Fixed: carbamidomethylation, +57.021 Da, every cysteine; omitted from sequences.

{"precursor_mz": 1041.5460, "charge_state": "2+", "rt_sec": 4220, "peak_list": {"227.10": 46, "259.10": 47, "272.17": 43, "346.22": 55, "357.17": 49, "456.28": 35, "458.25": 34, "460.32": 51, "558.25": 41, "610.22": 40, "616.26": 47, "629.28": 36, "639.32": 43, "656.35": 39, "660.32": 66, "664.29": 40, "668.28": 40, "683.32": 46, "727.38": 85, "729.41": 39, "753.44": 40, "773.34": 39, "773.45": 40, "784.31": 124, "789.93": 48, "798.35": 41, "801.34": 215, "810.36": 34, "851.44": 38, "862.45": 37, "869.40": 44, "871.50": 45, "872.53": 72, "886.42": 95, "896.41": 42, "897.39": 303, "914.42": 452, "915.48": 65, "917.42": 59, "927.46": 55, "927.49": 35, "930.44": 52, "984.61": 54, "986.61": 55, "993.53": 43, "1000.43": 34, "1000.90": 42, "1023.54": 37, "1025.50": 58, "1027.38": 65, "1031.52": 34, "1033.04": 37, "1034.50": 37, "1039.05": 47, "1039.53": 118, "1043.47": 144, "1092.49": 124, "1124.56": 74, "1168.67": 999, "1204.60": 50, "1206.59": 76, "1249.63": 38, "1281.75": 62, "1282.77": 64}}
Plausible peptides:
1. DIQGSDNAIPLSPQWLLSK (90%)
Modified residues: none; Precursor mass error: -0.9 ppm; Explained intensity: 51%; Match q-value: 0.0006; Measured neutral mass: 2081.077 Da; Residues the ladder does not order: D1-I2, G4-D6, N7-A8, P10-L11, P13-W15, L16-K19
Peaks accounted for: 357.17 b(3); 460.32 y(4); 616.26 b(6); 773.34 a(8); 784.31 b(8)-NH3; 801.34 b(8); 871.50 y(7); 886.42 a(9); 896.41 b(9)-H2O; 897.39 b(9)-NH3; 914.42 b(9); 927.49 y(17)++; 1033.04 precursor-NH3++; 1124.56 b(11); 1168.67 y(10); 1281.75 y(11)

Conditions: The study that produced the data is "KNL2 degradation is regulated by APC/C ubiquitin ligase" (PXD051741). Species: Arabidopsis thaliana. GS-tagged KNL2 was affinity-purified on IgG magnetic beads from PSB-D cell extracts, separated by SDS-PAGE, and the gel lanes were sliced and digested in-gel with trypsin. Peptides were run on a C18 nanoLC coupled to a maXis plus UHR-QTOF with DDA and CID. Recorded for this sample: extract: IgG bead affinity purification, in-gel tryptic digest. Digestion was done with trypsin. Tandem mass spectra were obtained on maXis.